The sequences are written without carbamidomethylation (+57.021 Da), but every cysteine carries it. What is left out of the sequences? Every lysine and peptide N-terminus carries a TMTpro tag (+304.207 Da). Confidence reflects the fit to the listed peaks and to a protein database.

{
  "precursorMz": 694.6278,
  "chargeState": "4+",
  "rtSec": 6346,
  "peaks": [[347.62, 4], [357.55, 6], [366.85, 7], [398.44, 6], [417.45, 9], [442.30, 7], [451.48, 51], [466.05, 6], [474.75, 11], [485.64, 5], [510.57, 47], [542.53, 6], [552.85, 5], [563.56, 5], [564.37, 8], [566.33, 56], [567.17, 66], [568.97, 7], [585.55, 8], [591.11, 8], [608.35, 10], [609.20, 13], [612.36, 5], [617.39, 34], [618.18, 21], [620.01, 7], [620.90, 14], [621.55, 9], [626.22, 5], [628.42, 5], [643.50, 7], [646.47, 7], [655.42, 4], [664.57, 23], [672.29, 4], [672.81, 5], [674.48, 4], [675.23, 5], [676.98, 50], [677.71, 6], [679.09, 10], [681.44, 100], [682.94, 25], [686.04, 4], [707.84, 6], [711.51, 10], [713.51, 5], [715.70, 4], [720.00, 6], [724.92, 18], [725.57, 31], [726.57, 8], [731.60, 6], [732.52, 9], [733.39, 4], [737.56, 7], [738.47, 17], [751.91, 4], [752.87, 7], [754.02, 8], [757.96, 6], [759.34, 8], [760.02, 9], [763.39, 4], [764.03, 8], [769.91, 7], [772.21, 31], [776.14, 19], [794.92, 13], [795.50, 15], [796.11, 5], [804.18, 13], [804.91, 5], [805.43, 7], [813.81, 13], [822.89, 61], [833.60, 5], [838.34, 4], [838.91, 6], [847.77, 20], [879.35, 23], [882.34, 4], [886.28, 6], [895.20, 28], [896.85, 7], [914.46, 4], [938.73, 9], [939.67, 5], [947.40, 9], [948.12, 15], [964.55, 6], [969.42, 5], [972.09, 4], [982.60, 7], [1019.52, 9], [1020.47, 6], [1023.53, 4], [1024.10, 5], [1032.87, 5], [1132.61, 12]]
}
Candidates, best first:
1. VQSLTDALTQSSASLSSTQDK (prob. 99%)
Mods: only the fixed ones | Precursor mass error: +0.9 ppm | Explained intensity: 48% | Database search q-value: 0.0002 | Source protein: Rootletin (Crocc, Q8CJ40) | Taxon: Mus musculus | Neutral mass: 2774.482 Da | Order not shown by the fragments: V1-L4, D6-A7, T18-Q19
Peak labels:
451.48: y1
566.33: y2
795.50: y4
969.42: y6
585.55: y8++
620.90: y9++
664.57: y10++
772.21: y12++
822.89: y13++
879.35: y14++
732.52: b4
833.60: b5
1019.52: b7
510.57: b7++
1132.61: b8
617.39: b9++
681.44: b10++
724.92: b11++
804.18: b13++
847.77: b14++
947.40: b16++
794.92: b13-H2O++
895.20: b15-H2O++
938.73: b16-H2O++
733.39: b4 isotope
1020.47: b7 isotope

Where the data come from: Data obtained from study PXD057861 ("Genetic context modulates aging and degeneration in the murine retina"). Organism(s): Mus musculus. The sample: material: retina; mixed conditions: nine mouse strains at 4, 12 and 18 months, both sexes, plus pooled carrier channel. Cleaved with trypsin. MS/MS on Orbitrap Eclipse, fragmentation by CID. Fragment tolerance: 0.5 m/z.